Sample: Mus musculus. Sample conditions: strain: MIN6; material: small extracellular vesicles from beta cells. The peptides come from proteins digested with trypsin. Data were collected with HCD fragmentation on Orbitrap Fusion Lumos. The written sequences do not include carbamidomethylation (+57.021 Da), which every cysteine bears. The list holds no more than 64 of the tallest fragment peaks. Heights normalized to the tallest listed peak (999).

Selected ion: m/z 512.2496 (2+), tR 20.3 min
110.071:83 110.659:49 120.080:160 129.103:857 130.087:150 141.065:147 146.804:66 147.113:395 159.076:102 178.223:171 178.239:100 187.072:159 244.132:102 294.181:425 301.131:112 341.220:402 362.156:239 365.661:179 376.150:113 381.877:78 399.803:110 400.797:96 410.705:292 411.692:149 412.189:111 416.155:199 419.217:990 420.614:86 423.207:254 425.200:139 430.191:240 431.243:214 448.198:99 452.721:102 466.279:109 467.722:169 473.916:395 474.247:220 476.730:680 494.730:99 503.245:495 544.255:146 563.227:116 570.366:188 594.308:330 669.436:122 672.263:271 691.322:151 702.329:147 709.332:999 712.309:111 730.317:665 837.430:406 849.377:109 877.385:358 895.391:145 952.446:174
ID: ADKDYHFK
Confidence: 0.99
PTMs: none | Elemental formula: C47H66N12O14 | Monoisotopic mass: 1022.4821 Da | From protein: Nucleophosmin (Npm1, Q61937) | Residues: 25-32 | Residues whose order the peaks leave open: none
Marked peaks: 110.071: immonium H; 120.080: immonium F; 129.103: y1-18; 130.087: y1-17; 147.113: y1; 159.076: a2; 187.072: b2; 244.132: DK internal; 294.181: y2; 301.131: YH internal; 365.661: b6^2; 410.705: y6-17^2; 412.189: b4-18; 416.155: DYH internal; 419.217: y6^2; 430.191: b4; 431.243: y3; 448.198: YHF internal; 467.722: y7-18^2; 476.730: y7^2; 503.245: parent-18^2; 544.255: KDYH internal; 563.227: DYHF internal; 594.308: y4; 691.322: y5-18; 709.332: y5; 712.309: b6-18; 730.317: b6; 837.430: y6; 877.385: b7; 952.446: y7